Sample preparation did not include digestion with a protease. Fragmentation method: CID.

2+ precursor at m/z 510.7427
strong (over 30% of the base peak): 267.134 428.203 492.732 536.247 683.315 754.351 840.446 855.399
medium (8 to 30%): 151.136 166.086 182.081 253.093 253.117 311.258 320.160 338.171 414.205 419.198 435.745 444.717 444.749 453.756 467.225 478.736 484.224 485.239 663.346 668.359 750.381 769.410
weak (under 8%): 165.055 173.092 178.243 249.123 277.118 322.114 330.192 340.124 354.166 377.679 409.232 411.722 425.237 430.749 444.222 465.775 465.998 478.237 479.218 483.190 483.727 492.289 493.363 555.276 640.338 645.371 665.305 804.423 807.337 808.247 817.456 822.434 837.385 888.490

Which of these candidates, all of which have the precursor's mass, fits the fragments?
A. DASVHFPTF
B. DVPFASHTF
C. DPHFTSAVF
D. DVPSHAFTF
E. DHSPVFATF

E, i.e. DHSPVFATF.

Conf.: 99%
Interpreted peaks: 166.086 y1+; 267.134 y2+; 338.171 y3+; 485.239 y4+; 253.093 b2+; 340.124 b3+; 536.247 b5+; 683.315 b6+; 754.351 b7+; 377.679 b7++; 855.399 b8+; 428.203 b8++; 249.123 y2-H2O+; 320.160 y3-H2O+; 467.225 y4-H2O+; 663.346 y6-H2O+; 750.381 y7-H2O+; 444.222 y8-H2O++; 322.114 b3-H2O+; 665.305 b6-H2O+; 837.385 b8-H2O+; 419.198 b8-H2O++; 173.092 int(AT)